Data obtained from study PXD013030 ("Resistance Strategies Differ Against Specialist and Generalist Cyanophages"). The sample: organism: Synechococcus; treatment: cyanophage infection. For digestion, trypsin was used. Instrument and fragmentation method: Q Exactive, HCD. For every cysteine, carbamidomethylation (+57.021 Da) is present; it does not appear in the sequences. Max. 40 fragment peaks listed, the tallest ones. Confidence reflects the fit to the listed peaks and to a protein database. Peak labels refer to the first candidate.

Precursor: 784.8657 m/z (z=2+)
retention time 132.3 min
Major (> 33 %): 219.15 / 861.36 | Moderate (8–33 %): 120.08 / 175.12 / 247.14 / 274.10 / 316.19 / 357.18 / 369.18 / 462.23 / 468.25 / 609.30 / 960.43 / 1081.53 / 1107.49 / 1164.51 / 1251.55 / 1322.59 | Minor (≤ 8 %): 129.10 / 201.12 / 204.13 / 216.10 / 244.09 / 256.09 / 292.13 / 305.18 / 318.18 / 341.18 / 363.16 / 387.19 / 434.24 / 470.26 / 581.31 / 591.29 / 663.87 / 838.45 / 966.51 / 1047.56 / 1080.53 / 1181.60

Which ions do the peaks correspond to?
y(1) 175.12; y(7) 861.36; y(8) 960.43; y(9) 1107.49; y(10) 1164.51; y(11) 1251.55; y(12) 1322.59; b(2) 247.14; b(3) 318.18; b(5) 462.23; b(6) 609.30; b(6)-H2O 591.29; a(2) 219.15; a(6) 581.31; int. ASG 216.10; int. SGF 292.13; int. ASGF 363.16; F immonium 120.08

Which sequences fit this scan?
{"FVASGFVPESDEER": "99%"}

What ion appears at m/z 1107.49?
m/z 1107.49 is labelled y(9), which refers to the last 9 residues (FVPESDEER), charge 1+.